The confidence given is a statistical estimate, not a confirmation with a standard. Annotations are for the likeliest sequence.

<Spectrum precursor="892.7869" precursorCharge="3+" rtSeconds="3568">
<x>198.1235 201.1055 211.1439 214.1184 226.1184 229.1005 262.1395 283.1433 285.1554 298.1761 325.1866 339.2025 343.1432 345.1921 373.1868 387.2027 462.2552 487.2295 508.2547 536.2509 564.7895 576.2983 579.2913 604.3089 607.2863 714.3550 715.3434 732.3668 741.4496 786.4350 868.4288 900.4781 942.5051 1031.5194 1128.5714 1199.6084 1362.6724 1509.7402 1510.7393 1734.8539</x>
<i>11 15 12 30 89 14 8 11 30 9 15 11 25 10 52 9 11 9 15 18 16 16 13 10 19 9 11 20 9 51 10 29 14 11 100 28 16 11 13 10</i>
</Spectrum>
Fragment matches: 262.1395 = y2; 462.2552 = y4; 576.2983 = y5; 345.1921 = y6²⁺; 786.4350 = y7; 900.4781 = y8; 1031.5194 = y9; 1128.5714 = y10; 564.7895 = y10²⁺; 1199.6084 = y11; 1362.6724 = y12; 1509.7402 = y13; 1734.8539 = y15; 214.1184 = b2; 285.1554 = b3; 604.3089 = b6; 732.3668 = b7; 942.5051 = b9; 714.3550 = b7-H2O; 715.3434 = b7-NH3; 198.1235 = internal QP-CO; 201.1055 = internal PM-CO; 211.1439 = internal PI; 226.1184 = internal QP; 229.1005 = internal PM; 325.1866 = internal NPL; 339.2025 = internal QPI; 343.1432 = internal PMN; 373.1868 = internal PQF; 536.2509 = internal PQFY; 607.2863 = internal PQFYA; 1510.7393 = y13+i
Proposed peptides:
1) VNAFTAQPIPQFYAPMNPLNSLDK (prob. 99%)
PTMs: none
Chemical formula: C123H186N30O35S
Error: -1.1 ppm
Species: Aliivibrio salmonicida
Order not shown by the fragments: V1-N2, F4-A6, P8-I9, P10-Q11, S21-L22, D23-K24

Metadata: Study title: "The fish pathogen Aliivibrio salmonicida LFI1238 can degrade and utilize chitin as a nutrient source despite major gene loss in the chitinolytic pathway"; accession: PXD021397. Derived from Aliivibrio salmonicida LFI1238. Experimental condition: strain: LFI1238; medium: minimal medium with 1% beta-chitin as sole carbon source; time: mid-exponential phase. The digesting enzyme was trypsin. Measured on Q Exactive (HCD).